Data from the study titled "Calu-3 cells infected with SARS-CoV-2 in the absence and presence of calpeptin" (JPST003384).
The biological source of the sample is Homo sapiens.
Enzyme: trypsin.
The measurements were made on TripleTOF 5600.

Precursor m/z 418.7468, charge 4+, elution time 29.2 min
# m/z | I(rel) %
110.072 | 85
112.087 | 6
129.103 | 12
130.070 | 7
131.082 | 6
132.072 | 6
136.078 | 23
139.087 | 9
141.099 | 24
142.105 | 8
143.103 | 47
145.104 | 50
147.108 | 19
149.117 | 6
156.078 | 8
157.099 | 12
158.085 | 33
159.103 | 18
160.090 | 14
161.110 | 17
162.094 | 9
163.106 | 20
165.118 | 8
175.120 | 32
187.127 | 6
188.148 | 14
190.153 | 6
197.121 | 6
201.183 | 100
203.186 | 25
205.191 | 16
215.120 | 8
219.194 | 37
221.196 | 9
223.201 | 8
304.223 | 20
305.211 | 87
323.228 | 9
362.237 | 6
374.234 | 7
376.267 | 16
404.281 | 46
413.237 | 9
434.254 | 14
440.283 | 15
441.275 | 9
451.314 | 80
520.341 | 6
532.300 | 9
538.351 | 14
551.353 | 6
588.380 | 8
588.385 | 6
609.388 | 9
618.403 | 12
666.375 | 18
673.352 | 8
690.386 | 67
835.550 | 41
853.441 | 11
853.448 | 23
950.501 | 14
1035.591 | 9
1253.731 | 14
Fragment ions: y1 +K(itraq8) = 451.314; y2 +S = 538.351; y3 +A = 609.388; b3 +(itraq8)-NRD = 690.386; b4 +Y = 853.448; b5 +P = 950.501; b6++ +L = 532.300; y2-H2O = 520.341; b3-NH3 = 673.352; immonium R-NH3 = 112.087; immonium Y = 136.078; cleaved tag = 305.211
Peptide call: (itraq8)-NRDYPLASK(itraq8) [99%]
Chemical formula: C60[13C]14H122N20[15N]2O21
Monoisotopic mass: 1670.9565 Da
Mass error: +0.9 ppm
Explained intensity: 27%
Bonds covered: 6 of 8
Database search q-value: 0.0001
Residues whose order the peaks leave open: N1-D3